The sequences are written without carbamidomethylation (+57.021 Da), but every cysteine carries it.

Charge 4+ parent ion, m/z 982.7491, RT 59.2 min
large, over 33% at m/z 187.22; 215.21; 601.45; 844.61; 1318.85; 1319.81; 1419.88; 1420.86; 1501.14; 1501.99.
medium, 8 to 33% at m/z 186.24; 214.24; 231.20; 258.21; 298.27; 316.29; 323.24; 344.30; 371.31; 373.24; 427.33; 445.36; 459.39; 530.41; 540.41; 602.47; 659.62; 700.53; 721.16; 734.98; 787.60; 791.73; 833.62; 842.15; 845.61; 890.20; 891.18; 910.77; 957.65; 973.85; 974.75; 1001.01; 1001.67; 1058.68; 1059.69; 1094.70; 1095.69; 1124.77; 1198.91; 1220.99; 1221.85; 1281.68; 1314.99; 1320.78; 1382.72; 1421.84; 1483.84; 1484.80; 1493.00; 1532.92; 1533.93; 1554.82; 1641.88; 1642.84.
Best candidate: TLTEIEQLPFQSTHNTSDESHITPYTLGSVAAGVQR
ID confidence: almost certain
Close rivals: -
Mods: none
Precursor mass error: +9.8 ppm
Bonds covered: 19 of 35
Species: Trypanosoma brucei
Measured neutral mass: 3926.967 Da
Explained peaks:
187.22 → a2
215.21 → b2
298.27 → b3-H2O
316.29 → b3
344.30 → b6++
427.33 → b4-H2O
445.36 → b4
459.39 → y4
530.41 → y5
540.41 → b5-H2O
601.45 → y6
602.47 → y6 13C
700.53 → y7
787.60 → y8
844.61 → y9
845.61 → y9 13C
957.65 → y10
1001.01 → y19++ or y28+++
1058.68 → y11
1059.69 → y11 13C
1198.91 → b21++
1220.99 → y23++
1221.85 → y12
1314.99 → y25++
1318.85 → y13
1319.81 → y13 13C
1419.88 → y14
1420.86 → y14 13C
1501.14 → y28++
1532.92 → y15
1533.93 → y15 13C

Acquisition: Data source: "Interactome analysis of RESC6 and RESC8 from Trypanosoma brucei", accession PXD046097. Biological source: Trypanosoma brucei. Biotin labelling (100 µM, 20 min), mitochondrial isolation, streptavidin bead pulldown, SDS-aided on-bead precipitation and trypsin digestion; nano-LC on a 65 cm CSH C18 column, Orbitrap Fusion Lumos, DDA with HCD and ion trap MS2. Sample conditions: strain: procyclic form 29-13; material: mitochondrial extract; extract: streptavidin pulldown of biotinylated proteins; genotype: RESC8-TurboID, RESC14 RNAi. The sample was digested using trypsin. Instrument used: Orbitrap Fusion Lumos. Fragmentation used: HCD. Fragment tolerance: 0.5 m/z.